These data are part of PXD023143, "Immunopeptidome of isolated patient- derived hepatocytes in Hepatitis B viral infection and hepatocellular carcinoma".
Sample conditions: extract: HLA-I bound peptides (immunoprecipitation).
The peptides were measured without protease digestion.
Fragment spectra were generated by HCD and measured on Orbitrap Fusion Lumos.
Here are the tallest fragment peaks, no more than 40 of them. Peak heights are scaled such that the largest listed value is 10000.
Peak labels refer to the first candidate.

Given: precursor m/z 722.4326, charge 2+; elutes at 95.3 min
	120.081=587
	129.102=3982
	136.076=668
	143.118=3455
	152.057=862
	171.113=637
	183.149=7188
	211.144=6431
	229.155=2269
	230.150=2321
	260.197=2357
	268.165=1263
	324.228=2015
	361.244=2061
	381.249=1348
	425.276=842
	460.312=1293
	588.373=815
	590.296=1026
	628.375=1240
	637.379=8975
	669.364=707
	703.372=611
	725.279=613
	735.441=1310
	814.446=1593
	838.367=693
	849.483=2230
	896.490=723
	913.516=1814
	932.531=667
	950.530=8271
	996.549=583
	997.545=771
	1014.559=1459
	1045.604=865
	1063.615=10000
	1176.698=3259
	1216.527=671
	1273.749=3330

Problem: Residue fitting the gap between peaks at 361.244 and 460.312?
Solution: Delta = 99.068; match: valine (V) (residue mass 99.068).

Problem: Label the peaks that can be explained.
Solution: 120.08 imm F, 143.12 a2, 171.11 b2, 183.15 int IP-CO, 211.14 int IP, 230.15 int TK, 260.20 y2, 268.17 b3, 324.23 int IPL, 361.24 y3, 381.25 b4, 425.28 int PLLT, 460.31 y4, 588.37 y5, 628.38 y11-H2O++, 637.38 y11++, 735.44 y6, 849.48 y7, 950.53 y8, 1045.60 y9-H2O, 1063.62 y9, 1176.70 y10, 1273.75 y11

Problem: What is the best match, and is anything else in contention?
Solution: GIPLLTNFQVTKL
Assignment confidence: 0.99
Not ruled out: none

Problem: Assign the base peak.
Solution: m/z 1063.615, ion y9, the last 9 residues (LTNFQVTKL), charge 1+.